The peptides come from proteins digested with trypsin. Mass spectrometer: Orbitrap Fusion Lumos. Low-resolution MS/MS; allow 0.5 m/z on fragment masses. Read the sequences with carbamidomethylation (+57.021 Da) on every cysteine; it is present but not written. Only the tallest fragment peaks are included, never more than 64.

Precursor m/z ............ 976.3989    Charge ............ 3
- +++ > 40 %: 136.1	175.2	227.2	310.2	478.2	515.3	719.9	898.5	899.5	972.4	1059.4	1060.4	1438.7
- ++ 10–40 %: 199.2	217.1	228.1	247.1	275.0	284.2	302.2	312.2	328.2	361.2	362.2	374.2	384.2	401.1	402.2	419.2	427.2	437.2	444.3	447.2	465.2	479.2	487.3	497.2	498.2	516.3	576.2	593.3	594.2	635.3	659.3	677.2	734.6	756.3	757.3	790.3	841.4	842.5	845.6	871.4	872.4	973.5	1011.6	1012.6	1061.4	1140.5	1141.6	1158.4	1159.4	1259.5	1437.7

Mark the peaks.
y1 +R (175.2); y4 +TSD (478.2); y5 +D (593.3); y6 +Y (756.3); y7 +D (871.4); y8 +T (972.4); y9 +S (1059.4); y11 +TV (1259.5); b3 +EDG (302.2); b4 +Y (465.2); b2-H2O (227.2); b4-H2O (447.2); b6-H2O (677.2); b7-H2O (790.3); a2 (217.1); b5-H2O or y5-NH3 (576.2); y10-H2O or a10 (1140.5); imm. Y (136.1); y4 iso1 (479.2); y6 iso1 (757.3); y7 iso1 (872.4); y8 iso1 (973.5)

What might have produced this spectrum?
EDGYETIM[Oxidation]VNCNPETVSTDYDTSDR, probability 0.99

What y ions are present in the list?
y1, y4, y5, y6, y7, y8, y9 and y11.

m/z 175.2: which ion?
At m/z 175.2: y1, corresponding to the last residue (R), charge 1+.

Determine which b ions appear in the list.
b3 and b4.

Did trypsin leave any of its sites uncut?
Zero missed sites.